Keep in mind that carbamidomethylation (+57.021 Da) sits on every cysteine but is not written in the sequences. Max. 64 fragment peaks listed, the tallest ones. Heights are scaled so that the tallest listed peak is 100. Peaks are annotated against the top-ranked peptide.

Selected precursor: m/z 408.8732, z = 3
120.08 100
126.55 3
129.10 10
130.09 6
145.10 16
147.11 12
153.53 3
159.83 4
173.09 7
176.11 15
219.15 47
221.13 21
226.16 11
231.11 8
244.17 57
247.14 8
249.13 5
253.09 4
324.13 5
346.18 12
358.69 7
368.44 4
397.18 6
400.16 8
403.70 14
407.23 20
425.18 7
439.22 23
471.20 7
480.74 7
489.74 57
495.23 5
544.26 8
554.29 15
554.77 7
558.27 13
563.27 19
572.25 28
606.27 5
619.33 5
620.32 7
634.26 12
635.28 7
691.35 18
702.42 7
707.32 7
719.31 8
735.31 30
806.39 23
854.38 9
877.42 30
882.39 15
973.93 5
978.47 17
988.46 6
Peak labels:
mz,ion
147.11,y1 +K
244.17,y2 +P
407.23,y3 +Y
691.35,y5 +HF
346.18,y5++
806.39,y6 +N(deam)
403.70,y6++
877.42,y7 +A
439.22,y7++
978.47,y8 +T
489.74,y8++
563.27,y9++ +F
247.14,b2 +VF
129.10,y1-H2O
130.09,y1-NH3
226.16,y2-H2O
480.74,y8-H2O++
554.77,y9-NH3++
219.15,a2
145.10,int TA-CO
173.09,int TA
221.13,int FT-CO
231.11,int FT-H2O
249.13,int FT
253.09,int N(deam)H
400.16,int N(deam)HF
425.18,int TAN(deam)H
471.20,int AN(deam)HF
120.08,immonium F
Sequence: VFTAN(deam)HFYPK - 99%
Theoretical neutral mass: 1223.5975 Da
Bonds covered: 8 of 9
Organism: Ferrimicrobium acidiphilum
Precursor neutral mass: 1223.598 Da

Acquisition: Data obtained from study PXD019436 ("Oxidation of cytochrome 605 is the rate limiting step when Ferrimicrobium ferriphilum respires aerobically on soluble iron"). Taxonomy: Ferrimicrobium acidiphilum DSM 19497. Sample details: strain: DSM 19497; material: cells. The proteins had been digested by trypsin. The spectra come from Orbitrap Fusion, and fragmentation was by HCD.